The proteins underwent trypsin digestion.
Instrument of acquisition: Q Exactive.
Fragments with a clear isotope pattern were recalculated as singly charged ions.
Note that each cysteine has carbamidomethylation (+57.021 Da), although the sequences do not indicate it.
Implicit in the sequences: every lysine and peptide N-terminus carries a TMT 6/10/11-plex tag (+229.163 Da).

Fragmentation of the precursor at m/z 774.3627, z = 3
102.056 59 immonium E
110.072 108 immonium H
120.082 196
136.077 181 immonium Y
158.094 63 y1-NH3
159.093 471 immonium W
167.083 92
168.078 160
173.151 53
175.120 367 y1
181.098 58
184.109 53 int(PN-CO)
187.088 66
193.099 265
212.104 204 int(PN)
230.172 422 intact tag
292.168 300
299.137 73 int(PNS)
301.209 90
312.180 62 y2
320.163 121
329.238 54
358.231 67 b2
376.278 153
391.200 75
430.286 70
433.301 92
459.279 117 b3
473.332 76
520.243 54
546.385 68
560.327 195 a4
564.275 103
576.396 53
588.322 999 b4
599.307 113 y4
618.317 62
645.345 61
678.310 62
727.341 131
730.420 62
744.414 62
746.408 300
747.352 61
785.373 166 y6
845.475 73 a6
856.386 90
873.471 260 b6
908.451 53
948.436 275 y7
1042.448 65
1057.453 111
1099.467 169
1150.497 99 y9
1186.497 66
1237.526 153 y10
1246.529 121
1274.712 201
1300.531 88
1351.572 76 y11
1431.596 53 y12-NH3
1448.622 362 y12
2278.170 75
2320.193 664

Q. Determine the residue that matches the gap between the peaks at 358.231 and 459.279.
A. The distance between the peaks is 101.048, which fits the residue mass of threonine (T), 101.048.

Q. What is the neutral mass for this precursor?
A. Neutral mass = 3 × (m/z − 1.00728) = 2320.066 Da.

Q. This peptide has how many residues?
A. The peptide has 18 residues.

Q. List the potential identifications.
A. GATEWVPNSSDYGETWHR (99%)

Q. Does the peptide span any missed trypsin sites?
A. Missed cleavages: none.